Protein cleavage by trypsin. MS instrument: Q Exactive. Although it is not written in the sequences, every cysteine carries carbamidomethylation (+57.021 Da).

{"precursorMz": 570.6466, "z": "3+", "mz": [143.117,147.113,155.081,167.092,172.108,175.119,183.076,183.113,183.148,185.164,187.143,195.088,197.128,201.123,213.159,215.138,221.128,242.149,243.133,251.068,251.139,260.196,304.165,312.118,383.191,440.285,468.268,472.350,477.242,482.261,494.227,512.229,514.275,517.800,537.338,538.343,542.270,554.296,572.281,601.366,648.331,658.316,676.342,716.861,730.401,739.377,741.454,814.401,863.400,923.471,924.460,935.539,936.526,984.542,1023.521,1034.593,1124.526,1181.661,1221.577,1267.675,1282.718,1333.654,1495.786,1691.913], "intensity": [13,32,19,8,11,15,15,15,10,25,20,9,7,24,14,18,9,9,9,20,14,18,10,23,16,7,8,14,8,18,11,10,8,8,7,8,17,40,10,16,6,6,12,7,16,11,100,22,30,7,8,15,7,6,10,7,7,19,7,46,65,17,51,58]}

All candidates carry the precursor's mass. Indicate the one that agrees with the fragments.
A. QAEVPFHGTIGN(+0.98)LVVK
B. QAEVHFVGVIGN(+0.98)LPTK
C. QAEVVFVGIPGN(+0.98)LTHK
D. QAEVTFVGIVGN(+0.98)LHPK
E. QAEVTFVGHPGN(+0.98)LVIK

E, sequence QAEVTFVGHPGN(+0.98)LVIK. The b and y ions that match come to 2 for A, 2 for B, 2 for C, 8 for D and 11 for E.

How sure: 95%
Fragment annotation:
mz,ion
147.11,y1
172.11,a2
183.08,b2-NH3
260.20,y2
304.17,internal FVG
312.12,b3-NH3
383.19,internal PGN(+0.98)L
468.27,y9²⁺
472.35,y4
482.26,internal PGN(+0.98)LV
512.23,b5-NH3
517.80,y10²⁺
648.33,a6
658.32,b6-H2O
676.34,b6
716.86,b14-H2O²⁺
741.45,y7
814.40,b8-H2O
935.54,y9
1034.59,y10
1181.66,y11
1221.58,b12-NH3
1282.72,y12
1333.65,b13-H2O